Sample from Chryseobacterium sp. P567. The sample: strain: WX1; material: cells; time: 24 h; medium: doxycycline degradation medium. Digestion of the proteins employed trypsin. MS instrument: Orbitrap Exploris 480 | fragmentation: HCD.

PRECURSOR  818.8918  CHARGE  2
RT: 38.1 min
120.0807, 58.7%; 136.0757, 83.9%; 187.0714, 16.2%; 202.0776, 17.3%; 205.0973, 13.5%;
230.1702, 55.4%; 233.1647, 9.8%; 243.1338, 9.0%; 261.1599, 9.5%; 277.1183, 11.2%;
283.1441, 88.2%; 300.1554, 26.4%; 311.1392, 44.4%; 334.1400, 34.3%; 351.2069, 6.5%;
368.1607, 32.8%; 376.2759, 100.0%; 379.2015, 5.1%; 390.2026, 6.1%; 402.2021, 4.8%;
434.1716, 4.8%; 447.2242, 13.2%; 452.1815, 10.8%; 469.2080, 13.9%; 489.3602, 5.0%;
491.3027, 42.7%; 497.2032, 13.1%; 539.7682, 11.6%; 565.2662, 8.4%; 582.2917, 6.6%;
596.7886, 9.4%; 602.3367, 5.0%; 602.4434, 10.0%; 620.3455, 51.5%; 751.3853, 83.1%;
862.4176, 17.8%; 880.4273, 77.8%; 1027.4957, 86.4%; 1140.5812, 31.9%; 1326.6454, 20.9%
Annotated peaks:
y1 376.28
a2 283.14
y6 1027.50
Y immonium 136.08
y4 751.39
y5 880.43
F immonium 120.08
cleaved tag 230.17
y3 620.35
b2 311.14
y2 491.30
internal FGE 334.14
b3 368.16
y7 1140.58
internal GEL 300.16
y9 1326.65
y5-H2O 862.42
internal GE 187.07
a4 469.21
internal FG 205.10
internal FGEL 447.22
b4 497.20
internal FE 277.12
internal LF-CO 233.16
internal LF 261.16
internal EL 243.13
internal ELF 390.20
y3-H2O 602.34
Peptide matches:
  YFGELFEMEDK[TMT6plex] - 99%
PTMs: a TMT 6/10/11-plex tag on K11
Formula: C73[13C]4H110N13[15N]O23S
Calculated mass: 1635.7694 Da
Explained intensity: 91%
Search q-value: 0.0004
From protein: Enoyl-CoA hydratase (EU348_13070, A0A411DNW8)
Position in protein: 230-240
Residues whose order the peaks leave open: Y1-F2